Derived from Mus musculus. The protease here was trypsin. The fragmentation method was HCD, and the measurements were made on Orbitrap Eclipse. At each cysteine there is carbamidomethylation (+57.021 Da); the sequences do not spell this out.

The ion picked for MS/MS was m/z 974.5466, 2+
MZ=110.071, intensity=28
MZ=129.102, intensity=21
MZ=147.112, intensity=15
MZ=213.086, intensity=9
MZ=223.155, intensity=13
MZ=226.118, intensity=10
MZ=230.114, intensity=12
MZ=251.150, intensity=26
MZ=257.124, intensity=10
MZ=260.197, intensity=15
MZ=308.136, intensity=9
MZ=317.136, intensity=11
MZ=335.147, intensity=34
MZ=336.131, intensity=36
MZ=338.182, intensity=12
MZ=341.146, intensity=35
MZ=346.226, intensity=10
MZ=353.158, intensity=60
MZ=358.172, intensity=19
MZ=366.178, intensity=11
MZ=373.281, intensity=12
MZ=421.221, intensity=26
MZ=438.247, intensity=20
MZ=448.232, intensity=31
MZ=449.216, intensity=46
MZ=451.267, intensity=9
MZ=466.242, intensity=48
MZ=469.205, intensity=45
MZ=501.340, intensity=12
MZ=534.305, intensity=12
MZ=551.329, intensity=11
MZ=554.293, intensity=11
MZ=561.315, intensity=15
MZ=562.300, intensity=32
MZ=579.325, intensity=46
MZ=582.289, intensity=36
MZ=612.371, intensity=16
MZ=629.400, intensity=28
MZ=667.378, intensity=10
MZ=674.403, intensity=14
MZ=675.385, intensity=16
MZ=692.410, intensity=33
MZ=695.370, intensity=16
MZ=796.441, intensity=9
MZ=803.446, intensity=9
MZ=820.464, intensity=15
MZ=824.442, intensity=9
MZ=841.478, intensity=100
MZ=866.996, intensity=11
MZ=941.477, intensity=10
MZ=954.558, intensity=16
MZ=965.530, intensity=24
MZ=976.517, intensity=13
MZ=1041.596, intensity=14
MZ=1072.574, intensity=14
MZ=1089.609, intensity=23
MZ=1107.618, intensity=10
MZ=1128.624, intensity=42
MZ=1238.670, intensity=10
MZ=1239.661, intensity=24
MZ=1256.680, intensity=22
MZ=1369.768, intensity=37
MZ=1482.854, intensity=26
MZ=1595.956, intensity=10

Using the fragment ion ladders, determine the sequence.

A neutral mass of 1947.079 Da follows from the precursor at m/z 974.5466 with charge 2+.

Starting from water plus a proton (19.018), the y series reads from the C-terminus:
y1 147.112: +128.094 = K
y2 260.197: +113.085 = L/I
y3 373.281: +113.084 = L/I
y4 501.340: +128.059 = Q
y5 629.400: +128.060 = Q
y7 841.478: +212.078 = possibly D + P (order not shown)
y8 954.558: +113.080 = L/I
y9 1041.596: +87.038 = S
y10 1128.624: +87.028 = S
y11 1256.680: +128.056 = Q
y12 1369.768: +113.088 = L/I
y13 1482.854: +113.086 = L/I
Taking the last y ion from MH+ leaves 465.23 = a stretch of undetermined residues

b ladder, starting at 1.007 for a proton, read from the N-terminus:
b? 353.158: +352.151 = a stretch of undetermined residues
b? 466.242: +113.084 = L/I
b? 579.325: +113.083 = L/I
b? 692.410: +113.085 = L/I
b? 820.464: +128.054 = Q
b? 1107.618: +287.154 = possibly M + R (order not shown)

Sequence with mass gaps: [352.151]LLLQSSL[212.078]QQLLK. Any L could be I.

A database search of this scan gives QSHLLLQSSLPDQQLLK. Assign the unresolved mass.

Gap 352.151 -> QSH (352.150)
Gap 212.078 -> PD (212.080)
Whole peptide: calculated 1947.079 Da, measured 1947.079.

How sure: 0.99
Annotation:
110.07: imm(H)
129.10: y1-H2O
147.11: y1
213.09: internal PD
223.16: internal HL-CO
251.15: internal HL
257.12: internal QQ
260.20: y2
335.15: b3-H2O
336.13: b3-NH3
338.18: internal SHL
341.15: internal PDQ
353.16: b3
373.28: y3
438.25: a4
448.23: b4-H2O
449.22: b4-NH3
451.27: internal SHLL
466.24: b4
469.21: internal PDQQ
501.34: y4
551.33: a5
561.32: b5-H2O
562.30: b5-NH3
579.33: b5
582.29: internal PDQQL
612.37: y5-NH3
629.40: y5
674.40: b6-H2O
675.39: b6-NH3
692.41: b6
695.37: internal PDQQLL
803.45: b7-NH3
820.46: b7
841.48: y7
867.00: y15^2
954.56: y8
976.52: b9-H2O
1041.60: y9
1089.61: b10-H2O
1107.62: b10
1128.62: y10
1238.67: y11-H2O
1239.66: y11-NH3
1256.68: y11
1369.77: y12
1482.85: y13